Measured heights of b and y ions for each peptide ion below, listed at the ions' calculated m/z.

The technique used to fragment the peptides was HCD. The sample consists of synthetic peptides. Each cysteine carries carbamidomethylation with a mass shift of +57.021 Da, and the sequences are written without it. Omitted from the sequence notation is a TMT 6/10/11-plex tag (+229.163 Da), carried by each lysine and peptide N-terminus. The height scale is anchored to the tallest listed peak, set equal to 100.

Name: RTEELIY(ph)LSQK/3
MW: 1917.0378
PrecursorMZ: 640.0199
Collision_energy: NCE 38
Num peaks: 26
193.64 3 b1 2+
244.16 7 b2 2+
252.67 3 y2 2+
296.19 3 y3 2+
308.68 18 b3 2+
373.21 100 b4 2+
376.28 60 y1
386.27 5 b1
429.75 82 b5 2+
486.29 96 b6 2+
504.33 40 y2
530.79 1 y6 2+
591.37 99 y3
607.80 88 b7 2+
616.36 5 b3
664.35 13 b8 2+
704.45 41 y4
707.86 4 b9 2+
745.40 16 b4
771.89 3 b10 2+
858.49 23 b5
947.48 25 y5
971.57 11 b6
1060.56 11 y6
1173.65 3 y7
1214.60 4 b7

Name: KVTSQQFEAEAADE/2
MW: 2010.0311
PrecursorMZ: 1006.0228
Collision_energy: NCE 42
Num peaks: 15
148.06 19 y1
263.09 26 y2
334.12 2 y3
587.43 81 b1
639.38 81 b7 2+
686.50 33 b2
703.91 100 b8 2+
739.42 26 b9 2+
787.54 21 b3
803.95 7 b10 2+
874.58 24 b4
1002.63 38 b5
1130.69 24 b6
1277.76 5 b7
1406.80 5 b8

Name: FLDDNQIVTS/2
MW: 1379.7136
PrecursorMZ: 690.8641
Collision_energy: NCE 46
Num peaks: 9
106.05 2 y1
207.10 10 y2
377.24 56 b1
490.32 42 b2
605.35 75 b3
720.38 100 b4
834.42 42 b5
962.48 22 b6
1075.56 1 b7

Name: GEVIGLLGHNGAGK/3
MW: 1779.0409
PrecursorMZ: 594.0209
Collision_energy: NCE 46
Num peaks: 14
287.19 7 b1
376.28 64 y1
416.23 53 b2
433.30 39 y2
504.33 16 y3
515.30 54 b3
561.36 32 y4
628.39 32 b4
675.40 23 y5
685.41 100 b5
798.49 33 b6
869.48 4 y7
911.58 7 b7
968.60 12 b8